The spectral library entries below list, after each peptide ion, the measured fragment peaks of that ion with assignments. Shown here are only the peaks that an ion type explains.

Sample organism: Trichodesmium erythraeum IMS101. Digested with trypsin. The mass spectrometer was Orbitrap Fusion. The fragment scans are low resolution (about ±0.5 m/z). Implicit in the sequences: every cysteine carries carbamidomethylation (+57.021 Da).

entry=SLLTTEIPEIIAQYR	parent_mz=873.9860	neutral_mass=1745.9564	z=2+
    136.07   9 = Imm-Y
    173.09   17 = a2+
    175.14   8 = y1+
    201.10   25 = b2+
    314.14   16 = b3+
    627.30   9 = b6-H2O+
    763.46   11 = y6+
    989.49   100 = y8+
    990.47   81 = y8+ 13C
    1102.57   26 = y9+
    1103.59   17 = y9+ 13C
    1231.62   11 = y10+
    1433.74   7 = y12+
//
Match confidence: 99%

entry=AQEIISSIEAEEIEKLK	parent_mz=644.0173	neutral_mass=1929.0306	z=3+
    183.08   71 = b2-NH3+
    200.13   100 = b2+
    329.09   34 = b3+
    517.32   47 = y4+
    630.39   43 = y5+
    688.33   42 = y12++
    759.41   41 = y6+
    888.45   57 = y7+
    959.47   85 = y8+
    960.36   44 = y8+ 13C
    1088.57   80 = y9+
    1089.56   35 = y9+ 13C
    1288.64   34 = y11+
    1375.73   72 = y12+
    1376.64   36 = y12+ 13C
//
Match confidence: 99%

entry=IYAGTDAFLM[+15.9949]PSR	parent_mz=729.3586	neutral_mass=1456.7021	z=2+
    136.12   86 = Imm-Y
    175.05   18 = y1+
    249.15   100 = a2+
    277.12   55 = b2+
    348.20   18 = b3+
    359.17   64 = y3+
    506.22   20 = y4+ or b5+
    527.35   17 = y9++
    619.29   42 = y5+
    766.41   27 = y6+
    837.39   29 = y7+
    952.42   18 = y8+ or b9+
    1110.45   27 = y10+
    1111.53   18 = y10+ 13C
    1181.52   41 = y11+
    1182.47   19 = y11+ 13C
//
Match confidence: 99%

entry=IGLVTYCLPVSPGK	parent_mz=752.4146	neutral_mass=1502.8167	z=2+
    136.07   16 = Imm-Y
    147.02   20 = y1+
    171.15   19 = b2+
    187.12   13 = y2-NH3+
    284.18   65 = b3+
    301.18   56 = y3+
    355.20   20 = a4+
    371.13   14 = y4-NH3+
    388.23   43 = y4+
    584.29   100 = y6+
    585.30   44 = y6+ 13C
    697.37   23 = y7+
    698.48   14 = y7+ 13C
    857.36   25 = y8+
    1020.46   39 = y9+
    1121.51   50 = y10+
    1122.49   34 = y10+ 13C
//
Match confidence: 99%

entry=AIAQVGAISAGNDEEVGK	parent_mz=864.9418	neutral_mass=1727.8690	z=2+
    157.11   33 = a2+
    185.12   64 = b2+
    204.11   32 = y2+
    303.19   32 = y3+
    367.19   31 = b4-NH3+
    384.20   52 = b4+
    432.22   22 = y4+
    561.28   39 = y5+
    611.27   19 = b7+
    847.34   42 = y8+
    848.37   24 = y8+ 13C
    918.39   26 = y9+
    1005.42   100 = y10+
    1118.47   36 = y11+
    1119.47   28 = y11+ 13C
    1189.50   34 = y12+
    1246.60   90 = y13+
    1247.53   43 = y13+ 13C
//
Match confidence: 99%

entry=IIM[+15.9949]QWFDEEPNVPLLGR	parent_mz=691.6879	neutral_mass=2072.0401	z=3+
    175.13   16 = y1+
    199.18   11 = a2+
    345.17   12 = y3+
    433.21   10 = y8++
    498.29   9 = y9++
    502.27   10 = b4+
    555.26   100 = y5+
    556.35   40 = y5+ 13C
    654.45   9 = y6+
    768.36   15 = y7+
    769.42   10 = y7+ 13C
    841.43   9 = y14-H2O++
    865.51   33 = y8+
    866.43   15 = y8+ 13C
    932.41   12 = b7-H2O+
//
Match confidence: 99%